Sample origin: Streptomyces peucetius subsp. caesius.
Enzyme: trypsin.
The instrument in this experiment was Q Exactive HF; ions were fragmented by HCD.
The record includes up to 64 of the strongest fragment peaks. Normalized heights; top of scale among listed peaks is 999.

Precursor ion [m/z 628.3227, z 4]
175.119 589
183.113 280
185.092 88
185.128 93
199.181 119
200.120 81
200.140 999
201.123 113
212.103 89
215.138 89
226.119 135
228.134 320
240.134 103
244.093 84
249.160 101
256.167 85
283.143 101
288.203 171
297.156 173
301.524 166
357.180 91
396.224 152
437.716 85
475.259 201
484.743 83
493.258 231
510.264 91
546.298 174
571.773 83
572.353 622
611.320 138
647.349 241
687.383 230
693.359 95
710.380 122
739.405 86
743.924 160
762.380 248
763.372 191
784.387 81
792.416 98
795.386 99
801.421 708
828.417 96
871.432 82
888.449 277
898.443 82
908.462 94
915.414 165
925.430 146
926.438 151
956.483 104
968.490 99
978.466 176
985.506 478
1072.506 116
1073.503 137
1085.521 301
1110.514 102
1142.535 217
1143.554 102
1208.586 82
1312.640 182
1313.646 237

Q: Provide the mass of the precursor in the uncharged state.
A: With 1.00728 as the proton mass, (m/z − 1.00728) × 4 = 2509.262 Da.

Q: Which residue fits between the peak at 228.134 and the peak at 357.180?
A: A residue mass of 129.043, that of glutamate (E), matches the observed gap of 129.046.

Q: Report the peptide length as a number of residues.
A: It has 23 residues.

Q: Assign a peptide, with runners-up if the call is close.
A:
#1 NIEQAIRDSDLGVNPSNDGNIIR (99%)

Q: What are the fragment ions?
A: 175.119 y(1); 288.203 y(2); 572.353 y(5); 687.383 y(6); 801.421 y(7); 888.449 y(8); 985.506 y(9); 493.258 y(9)++; 228.134 b(2); 357.180 b(3); 1142.535 b(10); 571.773 b(10)++; 1312.640 b(12); 763.372 b(14)++; 784.387 y(7)-NH3; 871.432 y(8)-NH3; 968.490 y(9)-NH3; 484.743 y(9)-NH3++; 200.140 a(2); 185.092 int. PS; 185.128 int. AI; 212.103 int. NP; 1313.646 b(12) iso1

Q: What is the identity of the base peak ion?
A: You are looking at a(2) at m/z 200.140, which corresponds to the first 2 residues (NI), charge 1+, minus CO.

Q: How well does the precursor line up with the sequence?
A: The m/z should be 628.3203 in theory, so the error is +3.8 ppm.

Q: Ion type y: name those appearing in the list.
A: y1, y2, y5, y6, y7, y8 and y9.

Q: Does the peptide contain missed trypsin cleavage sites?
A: missed=1; after R7.